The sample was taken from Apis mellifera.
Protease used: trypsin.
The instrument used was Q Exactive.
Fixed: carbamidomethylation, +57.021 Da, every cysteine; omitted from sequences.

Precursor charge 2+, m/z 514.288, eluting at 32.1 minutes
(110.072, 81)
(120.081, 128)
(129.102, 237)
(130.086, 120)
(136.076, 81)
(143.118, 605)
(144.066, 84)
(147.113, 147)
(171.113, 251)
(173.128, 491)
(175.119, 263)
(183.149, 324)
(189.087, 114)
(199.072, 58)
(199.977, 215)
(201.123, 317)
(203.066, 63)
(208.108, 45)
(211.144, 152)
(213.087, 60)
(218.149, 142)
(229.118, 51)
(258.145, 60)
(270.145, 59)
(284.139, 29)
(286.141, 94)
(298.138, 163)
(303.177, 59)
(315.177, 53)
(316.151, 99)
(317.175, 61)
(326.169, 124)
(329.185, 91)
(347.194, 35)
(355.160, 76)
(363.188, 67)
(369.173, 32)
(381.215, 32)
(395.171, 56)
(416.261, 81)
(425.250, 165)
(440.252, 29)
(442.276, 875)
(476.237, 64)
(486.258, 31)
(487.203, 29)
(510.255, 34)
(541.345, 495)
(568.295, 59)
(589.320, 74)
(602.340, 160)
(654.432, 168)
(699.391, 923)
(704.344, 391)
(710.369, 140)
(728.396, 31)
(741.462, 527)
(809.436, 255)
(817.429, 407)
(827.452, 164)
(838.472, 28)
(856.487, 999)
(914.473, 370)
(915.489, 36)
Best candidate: LPLDLEEAK, 0.99
Explained intensity: 26% | Stretches of unproven order: none
Marked peaks: 129.102 y(1)-H2O | 130.086 y(1)-NH3 | 147.113 y(1) | 183.149 a(2) | 201.123 y(2)-NH3 | 211.144 b(2) | 218.149 y(2) | 326.169 int. PLD | 329.185 y(3)-H2O | 347.194 y(3) | 476.237 y(4) | 487.203 int. DLEE | 568.295 int. PLDLE | 589.320 y(5) | 704.344 y(6) | 817.429 y(7) | 914.473 y(8)
Probably co-isolated: AVDSLVPIGR/2 at m/z 513.80, with 171.113 b(2) | 175.119 y(1) | 286.141 b(3) | 442.276 y(4) | 486.258 b(5) | 541.345 y(5) | 654.432 y(6) | 741.462 y(7) | 856.487 y(8)